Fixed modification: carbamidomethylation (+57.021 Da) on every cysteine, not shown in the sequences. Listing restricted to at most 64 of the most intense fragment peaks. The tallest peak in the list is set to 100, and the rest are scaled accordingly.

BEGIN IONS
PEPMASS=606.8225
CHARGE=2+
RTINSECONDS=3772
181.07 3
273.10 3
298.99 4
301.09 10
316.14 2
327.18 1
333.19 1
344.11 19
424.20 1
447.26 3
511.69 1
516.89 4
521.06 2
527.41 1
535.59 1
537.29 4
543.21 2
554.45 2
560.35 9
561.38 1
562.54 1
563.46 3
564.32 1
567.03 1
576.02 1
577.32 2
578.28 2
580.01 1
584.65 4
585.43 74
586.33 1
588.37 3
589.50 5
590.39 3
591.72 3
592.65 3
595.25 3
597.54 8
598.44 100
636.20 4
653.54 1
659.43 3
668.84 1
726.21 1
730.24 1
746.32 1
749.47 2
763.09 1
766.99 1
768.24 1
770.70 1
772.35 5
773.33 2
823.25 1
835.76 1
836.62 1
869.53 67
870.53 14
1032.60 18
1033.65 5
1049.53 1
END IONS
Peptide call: (+43.01)-HYPLVINGEK
Assignment confidence: fairly high, 90%
Modifications: carbamylation on the N-terminus
Calculated mass: 1211.6299 Da
Matched intensity: 39%
Source protein: 1-pyrroline-5-carboxylate dehydrogenase (rocA, P39634)
Protein positions: 36-45
Taxon: Bacillus subtilis
Measured neutral mass: 1211.630 Da
Residues the ladder does not order: N7-K10
Assignments:
| m/z | ion |
|---|---|
| 447.26 | y4 |
| 560.35 | y5 |
| 659.43 | y6 |
| 772.35 | y7 |
| 869.53 | y8 |
| 1032.60 | y9 |
| 516.89 | y9++ |
| 181.07 | b1 |
| 344.11 | b2 |
| 537.29 | b4-NH3 |
| 597.54 | precursor-H2O++ |
| 561.38 | y5 isotope |
| 773.33 | y7 isotope |
| 870.53 | y8 isotope |
| 1033.65 | y9 isotope |

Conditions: Sampled organism(s): Bacillus subtilis subsp. subtilis str. 168. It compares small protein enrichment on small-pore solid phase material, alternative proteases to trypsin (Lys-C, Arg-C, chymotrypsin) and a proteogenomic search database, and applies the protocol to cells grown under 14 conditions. The proteins had been digested by trypsin. Which fragmentation method? CID. MS2 resolution: low (0.5 m/z tolerance).